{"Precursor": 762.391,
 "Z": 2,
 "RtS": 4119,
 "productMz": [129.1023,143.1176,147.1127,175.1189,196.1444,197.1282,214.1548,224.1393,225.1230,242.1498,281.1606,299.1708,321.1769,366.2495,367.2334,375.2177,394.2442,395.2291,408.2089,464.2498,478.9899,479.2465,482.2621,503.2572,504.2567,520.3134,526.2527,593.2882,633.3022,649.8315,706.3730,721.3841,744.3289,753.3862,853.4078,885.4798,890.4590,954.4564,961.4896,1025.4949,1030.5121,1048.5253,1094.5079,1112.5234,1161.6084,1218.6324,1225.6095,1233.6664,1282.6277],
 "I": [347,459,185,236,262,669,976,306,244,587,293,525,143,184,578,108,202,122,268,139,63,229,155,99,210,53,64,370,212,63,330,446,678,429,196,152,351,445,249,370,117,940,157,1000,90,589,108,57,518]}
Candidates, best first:
1. QLGISATM[Oxidation]LNASSSK (very strong)
Mods: oxidation on M8
Elemental formula: C62H110N18O24S
Monoisotopic mass: 1522.7661 Da
Share of listed intensity explained: 70%
Backbone bonds with an ion: 12 of 14
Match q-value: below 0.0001
Species: Homo sapiens
Residues the ladder does not order: Q1-L2
Assigned peaks: 147.1127 = y1, 321.1769 = y3, 408.2089 = y4, 479.2465 = y5, 593.2882 = y6, 706.3730 = y7, 853.4078 = y8, 954.4564 = y9, 1025.4949 = y10, 1112.5234 = y11, 1225.6095 = y12, 1282.6277 = y13, 242.1498 = b2, 299.1708 = b3, 129.1023 = y1-18, 890.4590 = y9-64, 961.4896 = y10-64, 1048.5253 = y11-64, 1094.5079 = y11-18, 1161.6084 = y12-64, 1218.6324 = y13-64, 633.3022 = y13-17^2+, 224.1393 = b2-18, 225.1230 = b2-17, 281.1606 = b3-18, 394.2442 = b4-18, 395.2291 = b4-17, 482.2621 = b5-17, 214.1548 = a2, 753.3862 = precursor-18^2+

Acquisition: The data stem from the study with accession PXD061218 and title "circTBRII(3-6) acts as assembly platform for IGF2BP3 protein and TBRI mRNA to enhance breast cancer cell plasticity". The sample originates from Homo sapiens. Experimental condition: strain: MDA-MB-231; material: cell lysate; extract: RNA pull-down with biotinylated antisense probe, on-bead tryptic digest. The peptides result from digestion with trypsin. Spectra were acquired by HCD fragmentation; the instrument was Orbitrap Exploris 480.